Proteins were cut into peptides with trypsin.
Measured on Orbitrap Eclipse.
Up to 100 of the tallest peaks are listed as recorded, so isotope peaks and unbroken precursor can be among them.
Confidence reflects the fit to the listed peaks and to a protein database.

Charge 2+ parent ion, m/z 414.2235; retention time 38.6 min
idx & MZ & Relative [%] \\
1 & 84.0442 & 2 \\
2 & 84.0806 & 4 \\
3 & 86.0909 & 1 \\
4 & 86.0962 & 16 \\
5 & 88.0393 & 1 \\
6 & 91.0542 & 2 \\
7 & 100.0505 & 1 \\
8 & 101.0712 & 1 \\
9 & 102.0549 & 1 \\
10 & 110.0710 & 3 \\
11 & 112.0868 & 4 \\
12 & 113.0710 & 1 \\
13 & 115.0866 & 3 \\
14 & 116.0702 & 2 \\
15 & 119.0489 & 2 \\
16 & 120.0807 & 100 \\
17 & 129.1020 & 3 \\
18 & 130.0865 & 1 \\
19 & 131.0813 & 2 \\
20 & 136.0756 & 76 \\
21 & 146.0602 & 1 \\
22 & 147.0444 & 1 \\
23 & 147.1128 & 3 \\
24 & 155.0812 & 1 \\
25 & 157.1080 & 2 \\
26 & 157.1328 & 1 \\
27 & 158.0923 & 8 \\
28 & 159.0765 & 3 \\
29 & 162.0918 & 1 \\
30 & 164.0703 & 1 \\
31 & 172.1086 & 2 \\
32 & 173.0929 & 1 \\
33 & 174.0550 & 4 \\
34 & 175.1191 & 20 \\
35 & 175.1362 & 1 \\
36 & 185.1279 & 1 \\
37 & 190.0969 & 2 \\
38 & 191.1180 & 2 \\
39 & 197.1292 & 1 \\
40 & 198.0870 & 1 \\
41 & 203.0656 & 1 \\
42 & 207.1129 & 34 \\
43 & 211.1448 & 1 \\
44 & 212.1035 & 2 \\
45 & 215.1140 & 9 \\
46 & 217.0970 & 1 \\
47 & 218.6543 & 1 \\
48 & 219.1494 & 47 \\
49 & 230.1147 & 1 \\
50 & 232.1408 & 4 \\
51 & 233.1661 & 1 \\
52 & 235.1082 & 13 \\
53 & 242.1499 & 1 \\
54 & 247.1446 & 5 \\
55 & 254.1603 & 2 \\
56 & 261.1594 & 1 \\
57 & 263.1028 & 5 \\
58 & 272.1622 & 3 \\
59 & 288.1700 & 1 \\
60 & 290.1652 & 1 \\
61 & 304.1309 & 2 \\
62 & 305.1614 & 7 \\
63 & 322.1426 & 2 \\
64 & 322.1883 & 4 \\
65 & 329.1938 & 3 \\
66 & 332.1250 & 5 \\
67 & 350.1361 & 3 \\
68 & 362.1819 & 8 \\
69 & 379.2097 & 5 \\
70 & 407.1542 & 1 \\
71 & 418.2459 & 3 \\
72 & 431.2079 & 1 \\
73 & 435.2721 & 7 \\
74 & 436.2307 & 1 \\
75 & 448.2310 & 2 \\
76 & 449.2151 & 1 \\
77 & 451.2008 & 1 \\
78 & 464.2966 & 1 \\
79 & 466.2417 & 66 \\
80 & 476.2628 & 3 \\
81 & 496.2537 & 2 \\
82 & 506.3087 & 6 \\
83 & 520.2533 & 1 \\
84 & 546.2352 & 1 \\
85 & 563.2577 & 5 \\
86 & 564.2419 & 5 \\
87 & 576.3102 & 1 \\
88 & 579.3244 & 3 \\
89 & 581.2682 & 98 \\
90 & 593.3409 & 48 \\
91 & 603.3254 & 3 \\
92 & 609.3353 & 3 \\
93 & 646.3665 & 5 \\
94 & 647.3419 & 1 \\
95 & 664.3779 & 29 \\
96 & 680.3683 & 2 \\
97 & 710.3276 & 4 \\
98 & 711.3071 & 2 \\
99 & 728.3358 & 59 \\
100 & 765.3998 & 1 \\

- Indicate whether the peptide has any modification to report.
  None to report.

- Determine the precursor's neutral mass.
  From (m/z − 1.00728) × 2 we get 826.432 Da.

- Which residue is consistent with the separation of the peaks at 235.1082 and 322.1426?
  The gap amounts to 87.0344; the matching residue is serine (S) at residue mass 87.0320.

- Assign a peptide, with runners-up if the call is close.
  YASALFR (secure)

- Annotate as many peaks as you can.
  86.0962 L/I immonium, 112.0868 R-NH3 immonium, 120.0807 F immonium, 131.0813 int. AS-CO, 136.0756 Y immonium, 157.1080 y1-H2O, 157.1328 int. AL-CO, 158.0923 y1-NH3, 159.0765 int. AS, 175.1191 y1, 185.1279 int. AL, 207.1129 a2, 212.1035 int. ASA-H2O, 217.0970 b2-H2O, 230.1147 int. ASA, 233.1661 int. LF-CO, 235.1082 b2, 261.1594 int. LF, 272.1622 int. SAL, 288.1700 y5-H2O^2, 304.1309 b3-H2O, 305.1614 y2-NH3, 322.1426 b3, 322.1883 y2, 418.2459 y3-NH3, 435.2721 y3, 506.3087 y4, 576.3102 y5-NH3, 593.3409 y5, 646.3665 y6-H2O, 664.3779 y6
Probable second peptide in the scan: VFDSFGR (2+), giving 232.1408 y2, 247.1446 b2, 379.2097 y3, 466.2417 y4, 581.2682 y5, 728.3358 y6